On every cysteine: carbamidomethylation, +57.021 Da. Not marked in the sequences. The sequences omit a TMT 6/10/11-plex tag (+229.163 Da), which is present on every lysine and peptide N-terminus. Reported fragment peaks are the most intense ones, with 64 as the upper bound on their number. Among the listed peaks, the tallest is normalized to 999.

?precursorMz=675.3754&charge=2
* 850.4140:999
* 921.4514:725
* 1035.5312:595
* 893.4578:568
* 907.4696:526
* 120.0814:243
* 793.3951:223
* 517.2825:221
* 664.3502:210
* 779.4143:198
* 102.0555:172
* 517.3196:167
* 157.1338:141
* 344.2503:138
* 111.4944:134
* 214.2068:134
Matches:
1) GTEFEGAIIAL (confidence 0.99)
Chemical formula: C59[13C]4H101N12[15N]O19; Mass error: -5.8 ppm; Matched intensity: 62%; Backbone bonds with an ion: 5 of 10; Precursor neutral mass: 1348.736 Da; Termini: one end was not made by the enzyme
Fragment annotation:
* 850.4140:999 <b6>
* 921.4514:725 <b7>
* 1035.5312:595 <unassigned>
* 893.4578:568 <a7>
* 907.4696:526 <unassigned>
* 120.0814:243 <immonium F>
* 793.3951:223 <b5>
* 517.2825:221 <b3>
* 664.3502:210 <b4>
* 779.4143:198 <unassigned>
* 102.0555:172 <immonium E>
* 517.3196:167 <unassigned>
* 157.1338:141 <unassigned>
* 344.2503:138 <unassigned>
* 111.4944:134 <unassigned>
* 214.2068:134 <unassigned>

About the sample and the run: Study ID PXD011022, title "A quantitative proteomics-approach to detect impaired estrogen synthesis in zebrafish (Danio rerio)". organism=Danio rerio. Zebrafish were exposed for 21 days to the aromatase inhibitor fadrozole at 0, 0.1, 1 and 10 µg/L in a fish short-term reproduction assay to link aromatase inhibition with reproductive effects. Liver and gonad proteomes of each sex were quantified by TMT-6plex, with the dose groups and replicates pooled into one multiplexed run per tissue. Sample conditions: material: liver; time: 21 days exposure. The digestion used trypsin. Instrument | Q Exactive.